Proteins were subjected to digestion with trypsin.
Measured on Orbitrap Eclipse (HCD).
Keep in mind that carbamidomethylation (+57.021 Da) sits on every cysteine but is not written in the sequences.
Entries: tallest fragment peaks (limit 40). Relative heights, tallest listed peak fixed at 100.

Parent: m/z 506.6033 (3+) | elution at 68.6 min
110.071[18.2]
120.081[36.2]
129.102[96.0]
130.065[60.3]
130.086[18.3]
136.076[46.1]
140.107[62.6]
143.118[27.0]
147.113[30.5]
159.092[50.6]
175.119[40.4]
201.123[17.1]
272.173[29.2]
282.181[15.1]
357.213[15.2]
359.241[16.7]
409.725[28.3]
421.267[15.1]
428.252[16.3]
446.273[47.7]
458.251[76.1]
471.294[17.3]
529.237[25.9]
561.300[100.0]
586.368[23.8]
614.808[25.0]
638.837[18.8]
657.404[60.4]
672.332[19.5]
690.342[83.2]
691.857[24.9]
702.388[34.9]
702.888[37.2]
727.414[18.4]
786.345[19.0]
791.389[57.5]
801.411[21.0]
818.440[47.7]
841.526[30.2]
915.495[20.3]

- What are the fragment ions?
    175.119 y1
  359.241 y2
  446.273 y3
  561.300 y4
  690.342 y5
  791.389 y6
  357.213 b3
  727.414 b6
  672.332 y5-18
  428.252 internal-KDIA
  159.092 imm(W)

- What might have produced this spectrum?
  #1 IKDIAWTEDSK[Propionyl]R [0.90]

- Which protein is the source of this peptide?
  WD repeat-containing protein 1 (WDR1, O75083, Homo sapiens), residues 105 to 116.

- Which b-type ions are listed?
  b3 and b6.

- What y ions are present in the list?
  y1, y2, y3, y4, y5 and y6.